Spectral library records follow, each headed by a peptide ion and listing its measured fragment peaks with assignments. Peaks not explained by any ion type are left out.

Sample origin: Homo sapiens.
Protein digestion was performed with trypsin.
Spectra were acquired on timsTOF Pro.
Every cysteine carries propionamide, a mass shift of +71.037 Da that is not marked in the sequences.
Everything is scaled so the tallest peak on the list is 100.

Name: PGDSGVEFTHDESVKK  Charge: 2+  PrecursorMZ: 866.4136
270.106 29 b3
275.212 47 y2
357.145 21 b4
414.165 100 b5
485.235 51 a6
513.236 55 b6
590.347 45 y5
624.259 23 b7-H2O
642.270 64 b7
679.765 24 b13++
705.380 38 y6
720.311 16 b14-H2O++
731.857 94 y13++
771.332 17 b8-H2O
784.348 25 b15-H2O++
789.331 37 b8
793.351 59 b15++
793.854 64 b15++ isotope
817.885 22 y15++
842.441 64 y7
857.407 84 p-H2O++
890.394 33 b9
943.473 28 y8
1090.545 66 y9
1142.477 28 b11
1219.598 36 y10
Estimated confidence: 0.99